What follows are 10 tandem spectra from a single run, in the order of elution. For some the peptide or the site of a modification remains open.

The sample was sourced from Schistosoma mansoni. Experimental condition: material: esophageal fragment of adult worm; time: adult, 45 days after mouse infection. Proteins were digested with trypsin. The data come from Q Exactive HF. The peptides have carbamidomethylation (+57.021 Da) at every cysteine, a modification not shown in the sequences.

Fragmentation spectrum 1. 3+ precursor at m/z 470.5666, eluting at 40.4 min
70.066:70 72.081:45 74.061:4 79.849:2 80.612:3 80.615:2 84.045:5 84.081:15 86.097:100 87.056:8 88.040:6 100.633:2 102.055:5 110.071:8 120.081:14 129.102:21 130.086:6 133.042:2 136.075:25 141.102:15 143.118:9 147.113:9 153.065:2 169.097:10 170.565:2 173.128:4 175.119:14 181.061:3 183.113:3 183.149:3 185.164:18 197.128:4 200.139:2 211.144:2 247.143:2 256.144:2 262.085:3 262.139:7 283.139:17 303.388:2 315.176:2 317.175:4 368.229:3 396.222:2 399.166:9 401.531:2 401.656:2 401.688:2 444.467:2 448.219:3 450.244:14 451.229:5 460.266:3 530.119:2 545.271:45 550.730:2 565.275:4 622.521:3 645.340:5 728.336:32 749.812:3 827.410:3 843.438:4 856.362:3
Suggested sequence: unknown

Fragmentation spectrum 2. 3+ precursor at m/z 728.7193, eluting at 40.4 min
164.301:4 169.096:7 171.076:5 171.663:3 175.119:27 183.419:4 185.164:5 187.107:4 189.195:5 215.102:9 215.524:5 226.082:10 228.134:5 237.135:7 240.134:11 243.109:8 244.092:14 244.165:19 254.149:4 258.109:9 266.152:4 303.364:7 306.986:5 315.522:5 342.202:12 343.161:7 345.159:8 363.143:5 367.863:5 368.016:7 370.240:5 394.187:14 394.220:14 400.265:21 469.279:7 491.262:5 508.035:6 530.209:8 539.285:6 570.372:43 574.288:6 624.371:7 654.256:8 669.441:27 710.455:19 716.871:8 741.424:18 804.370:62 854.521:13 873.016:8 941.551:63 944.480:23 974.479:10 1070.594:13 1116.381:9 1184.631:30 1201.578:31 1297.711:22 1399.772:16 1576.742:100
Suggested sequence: no confident match

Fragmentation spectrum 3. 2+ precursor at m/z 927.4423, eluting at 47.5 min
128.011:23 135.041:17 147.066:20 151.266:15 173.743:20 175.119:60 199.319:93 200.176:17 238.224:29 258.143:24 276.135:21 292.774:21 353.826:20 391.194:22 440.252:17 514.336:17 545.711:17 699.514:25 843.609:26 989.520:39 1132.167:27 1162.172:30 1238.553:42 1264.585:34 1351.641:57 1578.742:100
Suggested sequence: no confident match

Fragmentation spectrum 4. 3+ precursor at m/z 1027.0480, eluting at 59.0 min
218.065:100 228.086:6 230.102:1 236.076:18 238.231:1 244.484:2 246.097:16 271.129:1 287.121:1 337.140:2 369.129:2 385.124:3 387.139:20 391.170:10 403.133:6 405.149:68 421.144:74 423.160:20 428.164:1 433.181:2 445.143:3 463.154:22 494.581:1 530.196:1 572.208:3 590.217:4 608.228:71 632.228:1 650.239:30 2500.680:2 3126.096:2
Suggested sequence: unassigned

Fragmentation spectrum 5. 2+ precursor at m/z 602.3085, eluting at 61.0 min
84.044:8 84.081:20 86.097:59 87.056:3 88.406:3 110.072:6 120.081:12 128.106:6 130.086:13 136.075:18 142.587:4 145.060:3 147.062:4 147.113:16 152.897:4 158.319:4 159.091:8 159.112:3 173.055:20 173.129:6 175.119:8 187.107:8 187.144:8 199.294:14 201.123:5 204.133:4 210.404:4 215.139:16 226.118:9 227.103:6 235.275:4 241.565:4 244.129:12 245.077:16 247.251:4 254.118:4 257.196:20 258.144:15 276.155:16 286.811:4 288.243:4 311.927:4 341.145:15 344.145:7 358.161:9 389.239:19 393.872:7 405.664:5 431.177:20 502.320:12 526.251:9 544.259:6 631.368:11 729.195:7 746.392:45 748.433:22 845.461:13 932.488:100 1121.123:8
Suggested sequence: ITENDEELIK
ID confidence: 75%
Explained peaks:
147.113: y1 +K
502.320: y4 +ELI
631.368: y5 +E
746.392: y6 +D
215.139: b2 +IT
130.086: y1-NH3
187.144: a2
84.044: imm E-H2O
84.081: imm K-NH3
86.097: imm L/I
87.056: imm N

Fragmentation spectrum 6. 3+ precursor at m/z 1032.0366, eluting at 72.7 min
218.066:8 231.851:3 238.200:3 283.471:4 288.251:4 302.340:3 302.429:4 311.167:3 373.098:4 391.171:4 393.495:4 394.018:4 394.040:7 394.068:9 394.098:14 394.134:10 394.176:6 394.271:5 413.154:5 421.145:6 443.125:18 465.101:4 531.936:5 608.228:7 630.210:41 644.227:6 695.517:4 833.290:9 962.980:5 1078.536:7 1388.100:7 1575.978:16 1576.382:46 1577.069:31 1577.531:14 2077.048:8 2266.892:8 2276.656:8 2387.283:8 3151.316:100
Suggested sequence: unidentified

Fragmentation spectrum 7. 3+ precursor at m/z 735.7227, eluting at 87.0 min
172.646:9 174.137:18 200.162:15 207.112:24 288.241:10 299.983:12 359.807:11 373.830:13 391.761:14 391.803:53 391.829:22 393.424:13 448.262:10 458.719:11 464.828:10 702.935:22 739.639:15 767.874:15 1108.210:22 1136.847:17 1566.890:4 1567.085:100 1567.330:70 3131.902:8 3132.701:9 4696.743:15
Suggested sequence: unknown

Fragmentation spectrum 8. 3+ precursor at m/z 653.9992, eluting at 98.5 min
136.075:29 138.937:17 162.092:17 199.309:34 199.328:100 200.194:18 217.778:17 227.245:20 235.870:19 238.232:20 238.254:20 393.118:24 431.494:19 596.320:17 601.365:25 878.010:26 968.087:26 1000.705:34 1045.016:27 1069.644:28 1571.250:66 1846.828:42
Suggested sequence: unidentified

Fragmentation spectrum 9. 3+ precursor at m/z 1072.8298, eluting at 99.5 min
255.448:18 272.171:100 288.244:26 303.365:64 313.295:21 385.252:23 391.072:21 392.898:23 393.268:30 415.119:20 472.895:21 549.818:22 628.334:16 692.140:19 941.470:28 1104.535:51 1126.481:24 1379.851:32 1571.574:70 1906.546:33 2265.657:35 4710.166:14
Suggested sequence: SLIDM[Oxidation]YSEVLDELSDLDSAYNAQDQLPR
ID confidence: 60%
Explained peaks:
272.171: y2 +PR
385.252: y3 +L
628.334: y5 +DQ
941.470: y8 +NAQ
1104.535: y9 +Y

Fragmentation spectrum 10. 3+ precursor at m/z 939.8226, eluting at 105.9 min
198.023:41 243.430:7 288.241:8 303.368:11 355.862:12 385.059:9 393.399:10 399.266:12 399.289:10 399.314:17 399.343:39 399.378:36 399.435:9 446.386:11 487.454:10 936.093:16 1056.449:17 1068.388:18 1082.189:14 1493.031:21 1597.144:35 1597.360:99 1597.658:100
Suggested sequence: unknown